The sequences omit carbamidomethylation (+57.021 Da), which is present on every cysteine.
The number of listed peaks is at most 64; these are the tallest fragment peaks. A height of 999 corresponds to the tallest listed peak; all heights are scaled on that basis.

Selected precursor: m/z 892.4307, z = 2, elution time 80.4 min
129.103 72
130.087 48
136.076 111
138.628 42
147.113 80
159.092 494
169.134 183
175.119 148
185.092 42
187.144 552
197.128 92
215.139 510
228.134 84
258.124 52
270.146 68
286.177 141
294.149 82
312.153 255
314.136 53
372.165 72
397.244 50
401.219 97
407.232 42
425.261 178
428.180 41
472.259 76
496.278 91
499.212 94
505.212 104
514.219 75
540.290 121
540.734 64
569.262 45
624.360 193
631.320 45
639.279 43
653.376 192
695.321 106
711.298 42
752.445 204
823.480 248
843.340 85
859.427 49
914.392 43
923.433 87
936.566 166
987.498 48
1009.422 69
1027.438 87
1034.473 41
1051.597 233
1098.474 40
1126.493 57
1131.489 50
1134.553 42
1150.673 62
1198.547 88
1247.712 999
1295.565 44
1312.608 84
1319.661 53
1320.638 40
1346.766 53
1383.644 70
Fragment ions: y1 +K = 147.11; y2 +M[+15.9949] = 294.15; y3 +L = 407.23; y5 +CQ = 695.32; y7 +DI = 923.43; y10 +NFQ = 1312.61; y11 +A = 1383.64; b2 +TL = 215.14; b3 +W = 401.22; b4 +A = 472.26; y1-H2O = 129.10; y1-NH3 = 130.09; y5-CH4SO = 631.32; y8-CH4SO = 987.50; y8-NH3 = 1034.47; b2-H2O = 197.13; a2 = 187.14; int. WAN = 372.17; immonium W = 159.09
Candidate sequences:
  TLWANFQDICQLM[+15.9949]K - 99%
Calculated monoisotopic mass: 1782.8433 Da | Precursor error: +2.0 ppm | Matched intensity: 34% | Bonds covered: 8 of 13 | From protein: Eukaryotic initiation factor 2 beta subunit (EIF2beta, D7G233) | Location: 113-126 | Species: Ectocarpus siliculosus | Measured neutral mass: 1782.847 Da

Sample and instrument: Biological source: Ectocarpus siliculosus. Sample conditions: strain: Ec32; material: histones from isolated nuclei; extract: acid-extracted histones, SDS-PAGE gel band, protease digest. Protease: trypsin. Instrument: Q Exactive HF-X, HCD.